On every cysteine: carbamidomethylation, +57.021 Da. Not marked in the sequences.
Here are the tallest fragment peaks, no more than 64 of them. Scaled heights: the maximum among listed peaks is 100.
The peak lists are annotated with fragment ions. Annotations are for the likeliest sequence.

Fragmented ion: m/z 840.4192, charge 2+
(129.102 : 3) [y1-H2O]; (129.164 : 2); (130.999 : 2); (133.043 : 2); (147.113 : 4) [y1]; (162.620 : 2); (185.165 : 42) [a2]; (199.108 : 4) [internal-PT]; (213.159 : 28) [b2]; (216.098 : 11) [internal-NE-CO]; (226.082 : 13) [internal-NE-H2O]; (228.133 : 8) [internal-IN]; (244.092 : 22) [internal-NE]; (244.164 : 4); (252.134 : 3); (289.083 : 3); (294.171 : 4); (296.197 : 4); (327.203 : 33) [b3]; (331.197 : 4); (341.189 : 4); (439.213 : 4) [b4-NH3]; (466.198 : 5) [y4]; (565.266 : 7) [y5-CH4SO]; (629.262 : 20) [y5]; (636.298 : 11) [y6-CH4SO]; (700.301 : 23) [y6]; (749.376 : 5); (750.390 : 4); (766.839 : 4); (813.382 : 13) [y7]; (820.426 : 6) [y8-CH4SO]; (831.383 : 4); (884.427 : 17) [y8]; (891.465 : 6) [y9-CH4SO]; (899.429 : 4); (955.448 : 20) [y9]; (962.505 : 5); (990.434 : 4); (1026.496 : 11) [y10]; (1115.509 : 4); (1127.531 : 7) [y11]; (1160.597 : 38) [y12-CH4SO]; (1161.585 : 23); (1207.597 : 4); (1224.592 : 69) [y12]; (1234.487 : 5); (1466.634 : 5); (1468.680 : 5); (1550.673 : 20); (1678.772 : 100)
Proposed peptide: VINEPTAAALAYGM(ox)DK - confident, 99%
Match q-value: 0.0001

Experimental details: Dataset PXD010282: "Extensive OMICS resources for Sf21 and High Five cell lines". Species in the dataset: Spodoptera frugiperda and Trichoplusia ni. Proteolysis: trypsin. Charge deconvolution was applied to those fragments whose charge was readable.